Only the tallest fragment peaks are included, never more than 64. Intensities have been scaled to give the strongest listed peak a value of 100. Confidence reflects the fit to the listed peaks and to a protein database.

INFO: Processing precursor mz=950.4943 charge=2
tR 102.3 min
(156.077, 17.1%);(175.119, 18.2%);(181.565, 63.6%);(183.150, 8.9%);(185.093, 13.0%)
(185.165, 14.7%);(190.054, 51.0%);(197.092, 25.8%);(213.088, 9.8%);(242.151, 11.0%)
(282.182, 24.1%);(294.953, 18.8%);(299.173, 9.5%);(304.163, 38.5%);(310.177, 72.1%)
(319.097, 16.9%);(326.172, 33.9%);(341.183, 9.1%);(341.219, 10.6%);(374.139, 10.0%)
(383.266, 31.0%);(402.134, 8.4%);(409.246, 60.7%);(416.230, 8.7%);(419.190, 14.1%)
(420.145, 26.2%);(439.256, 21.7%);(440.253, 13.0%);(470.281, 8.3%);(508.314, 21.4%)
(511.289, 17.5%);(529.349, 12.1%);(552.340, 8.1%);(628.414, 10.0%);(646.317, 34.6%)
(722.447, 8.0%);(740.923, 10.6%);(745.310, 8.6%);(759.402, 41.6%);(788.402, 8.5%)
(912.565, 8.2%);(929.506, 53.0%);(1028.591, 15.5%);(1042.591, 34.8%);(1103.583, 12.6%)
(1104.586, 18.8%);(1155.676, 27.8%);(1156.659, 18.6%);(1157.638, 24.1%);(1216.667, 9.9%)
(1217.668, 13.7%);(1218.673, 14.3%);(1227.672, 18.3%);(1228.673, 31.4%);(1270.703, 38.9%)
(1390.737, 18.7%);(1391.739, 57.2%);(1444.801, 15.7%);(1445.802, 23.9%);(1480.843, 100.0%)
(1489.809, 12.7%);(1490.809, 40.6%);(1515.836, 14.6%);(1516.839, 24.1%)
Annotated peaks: y_1 +R 175.119; y_2 +E 304.163; y_3 +D 419.190; y_5 +NL 646.317; y_6 +L 759.402; y_7 +K(+42.01) 929.506; y_8 +L 1042.591; y_9 +L 1155.676; y_10 +D 1270.703; y_12 +PL 1480.843; y_12(2+) 740.923; b_1 +(+42.01)-M(+15.99) 190.054; b_2 +E 319.097; b_3 +T 420.145; b_6 +PLD 745.310; b_3-H2O 402.134; internal-PLD 326.172; internal-LNL 341.219; internal-PLDL 439.256; internal-PLDLL 552.340; internal-PLDLLK(+42.01) 722.447
Leading candidate: (+42.01)-M(+15.99)ETPLDLLK(+42.01)LNLDER
Probability correct: 99%
Not ruled out: none close
Formula: C82H138N20O29S
Protein: LSM complex subunit LSM3 (LSM3, P57743)
Observed mass: 1898.974 Da
Order not fixed by the main ion series: P4-L5, N11-L12

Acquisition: Biological source: Saccharomyces cerevisiae. Experimental condition: material: cells; medium: medium lacking leucine and uracil. Digested with trypsin. The fragmentation method was HCD, and the measurements were made on Orbitrap Eclipse.